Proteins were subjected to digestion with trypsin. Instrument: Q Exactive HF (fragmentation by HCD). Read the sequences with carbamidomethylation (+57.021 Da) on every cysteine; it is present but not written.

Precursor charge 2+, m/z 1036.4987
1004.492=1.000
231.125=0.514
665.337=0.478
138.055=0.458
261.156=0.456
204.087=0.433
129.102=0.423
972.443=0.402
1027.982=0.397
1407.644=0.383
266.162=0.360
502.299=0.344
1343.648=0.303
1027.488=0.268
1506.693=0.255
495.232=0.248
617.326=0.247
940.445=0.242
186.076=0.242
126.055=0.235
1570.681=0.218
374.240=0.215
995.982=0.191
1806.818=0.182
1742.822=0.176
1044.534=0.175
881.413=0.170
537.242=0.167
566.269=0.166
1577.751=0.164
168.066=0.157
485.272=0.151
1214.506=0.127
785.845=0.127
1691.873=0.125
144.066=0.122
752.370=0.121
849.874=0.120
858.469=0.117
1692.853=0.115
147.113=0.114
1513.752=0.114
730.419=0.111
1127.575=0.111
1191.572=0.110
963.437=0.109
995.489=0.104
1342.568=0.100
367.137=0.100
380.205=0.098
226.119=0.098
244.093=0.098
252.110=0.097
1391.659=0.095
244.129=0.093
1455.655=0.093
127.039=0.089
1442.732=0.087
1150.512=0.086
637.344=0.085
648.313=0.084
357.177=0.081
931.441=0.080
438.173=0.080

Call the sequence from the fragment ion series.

The neutral mass is 2070.983 Da for the 2+ precursor at m/z 1036.4987.

y ladder from the C-terminus, baseline water + proton = 19.018:
y1 147.113: +128.095 = K
y2 261.156: +114.043 = N
y3 374.240: +113.084 = L/I
y4 502.299: +128.059 = Q
y5 617.326: +115.027 = D
y7 858.469: +241.143 = a gap (could be L/I + Q, in either order)
y 1044.534: +186.065 = a gap (could be W, or A + D, or E + G, in either order)
y 1191.572: +147.038 = M(+15.99)
y 1407.644: +216.072 = a gap (could be D + T, or E + S, in either order)
y 1577.751: +170.107 = a gap (could be A + V, or G + L/I, in either order)
y 1806.818: +229.067 = a gap (could be D + N, in either order)
From the last y ion up to MH+: 265.17 = a gap (could be H + K, in either order)

b ladder as read from the N-terminus, with a proton (1.007) as the base:
b2 266.162: +265.155 = a gap (could be H + K, in either order)
b3 380.205: +114.043 = N
b4 495.232: +115.027 = D
b5 566.269: +71.037 = A
b6 665.337: +99.068 = V
b7 752.370: +87.033 = S
b8 881.413: +129.043 = E
b 1214.506: +333.093 = an open gap
b 1342.568: +128.062 = Q
b 1455.655: +113.087 = L/I
b 1570.681: +115.026 = D

That gives <265.155>NDAVSEM[Oxidation]<186.065>QLDQLNK; these steps do not settle the rest. L is written for L/I.

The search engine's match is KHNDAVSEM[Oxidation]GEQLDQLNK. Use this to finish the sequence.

- KH: calculated 265.154, observed 265.155
- GE: calculated 186.064, observed 186.065
Peptide mass: 2070.964 Da (calculated).

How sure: 99%
Fragment assignments: y1-H2O (129.102), y1 (147.113), internal DQ (244.093), y2-NH3 (244.129), internal HN (252.110), y2 (261.156), b2 (266.162), internal QLD (357.177), internal HND (367.137), y3 (374.240), b3 (380.205), internal HNDA (438.173), y4-NH3 (485.272), b4 (495.232), y4 (502.299), b5 (566.269), y5 (617.326), a6 (637.344), b6-NH3 (648.313), b6 (665.337), b7 (752.370), b14++ (785.845), b15++ (849.874), y7 (858.469), b8 (881.413), y17-CH4SO++ (940.445), b17++ (963.437), y17++ (972.443), p-CH4SO++ (1004.492), p-H2O++ (1027.488), p-NH3++ (1027.982), y9 (1044.534), y10-CH4SO (1127.575), b11-CH4SO (1150.512), y10 (1191.572), b11 (1214.506), b12 (1342.568), y12-CH4SO (1343.648), b13-CH4SO (1391.659), y12 (1407.644), b13 (1455.655), b14-CH4SO (1506.693), y14-CH4SO (1513.752), b14 (1570.681), y14 (1577.751), y16-CH4SO (1742.822), y16 (1806.818)